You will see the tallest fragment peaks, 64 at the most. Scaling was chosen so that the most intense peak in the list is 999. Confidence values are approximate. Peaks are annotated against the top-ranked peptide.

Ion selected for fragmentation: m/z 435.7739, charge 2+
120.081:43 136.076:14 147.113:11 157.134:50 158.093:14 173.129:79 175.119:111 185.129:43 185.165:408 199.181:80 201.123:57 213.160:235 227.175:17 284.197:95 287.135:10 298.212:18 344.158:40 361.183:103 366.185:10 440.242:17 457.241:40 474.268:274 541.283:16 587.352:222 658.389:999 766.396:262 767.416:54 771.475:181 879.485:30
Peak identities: y1 175.119, y3 361.183, y4 474.268, y5 587.352, y6 658.389, y7 771.475, b2 213.160, b3 284.197, y1-NH3 158.093, y2-NH3 287.135, y3-NH3 344.158, y4-NH3 457.241, a2 185.165, LA-CO internal 157.134, LA internal 185.129, II-CO internal 199.181, II internal 227.175, LAI internal 298.212
Peptide: VLAIIGER (prob. 50%); or VLALLGER (prob. 50%)

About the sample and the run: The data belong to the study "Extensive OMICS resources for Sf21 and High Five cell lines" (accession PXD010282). The study covers Spodoptera frugiperda and Trichoplusia ni. The protease here was trypsin. Fragments with a clear isotope pattern were recalculated as singly charged ions.